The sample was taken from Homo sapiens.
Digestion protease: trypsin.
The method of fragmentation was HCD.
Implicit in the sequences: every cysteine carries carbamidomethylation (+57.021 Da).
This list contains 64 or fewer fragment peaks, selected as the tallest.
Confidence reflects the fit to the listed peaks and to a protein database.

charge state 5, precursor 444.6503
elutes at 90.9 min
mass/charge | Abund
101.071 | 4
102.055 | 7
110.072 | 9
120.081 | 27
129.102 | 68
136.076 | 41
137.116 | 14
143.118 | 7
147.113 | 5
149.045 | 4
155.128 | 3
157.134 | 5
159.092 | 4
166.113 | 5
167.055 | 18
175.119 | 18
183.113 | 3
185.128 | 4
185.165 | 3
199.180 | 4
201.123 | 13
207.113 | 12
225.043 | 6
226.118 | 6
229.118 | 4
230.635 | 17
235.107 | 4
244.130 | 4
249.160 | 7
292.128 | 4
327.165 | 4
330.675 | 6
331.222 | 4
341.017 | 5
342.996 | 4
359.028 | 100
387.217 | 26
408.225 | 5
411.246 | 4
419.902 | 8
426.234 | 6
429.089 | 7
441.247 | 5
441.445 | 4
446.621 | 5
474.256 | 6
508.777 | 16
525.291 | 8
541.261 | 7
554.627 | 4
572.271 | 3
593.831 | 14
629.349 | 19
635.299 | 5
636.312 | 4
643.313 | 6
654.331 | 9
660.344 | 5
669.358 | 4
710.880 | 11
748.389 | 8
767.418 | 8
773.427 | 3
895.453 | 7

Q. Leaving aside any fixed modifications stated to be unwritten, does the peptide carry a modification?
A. None.

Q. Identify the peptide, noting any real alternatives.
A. QSKVDKLYAGLKDLAEERR (prob. 0.99)

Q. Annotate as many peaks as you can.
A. {"101.071": "a1", "102.055": "imm. E", "136.076": "imm. Y", "166.113": "y2 2+", "175.119": "y1", "230.635": "y3 2+", "292.128": "internal YAG", "327.165": "b3-NH3", "330.675": "y5 2+", "331.222": "y2", "387.217": "y6 2+", "419.902": "y11 3+", "426.234": "b4-NH3", "441.247": "prec-NH3 5+", "441.445": "prec-NH3 5+ iso1", "474.256": "y12 3+", "508.777": "y8 2+", "541.261": "b5-NH3", "593.831": "y10 2+", "629.349": "y11 2+", "643.313": "y5-NH3", "660.344": "y5", "669.358": "b6-NH3", "710.880": "y12 2+", "767.418": "y13 2+", "773.427": "y6"}

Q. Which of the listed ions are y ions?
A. y1, y2, y3, y5, y6, y8, y10, y11, y12 and y13.

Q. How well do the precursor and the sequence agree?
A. Compared with the calculated m/z (444.6487), the error amounts to +3.7 ppm.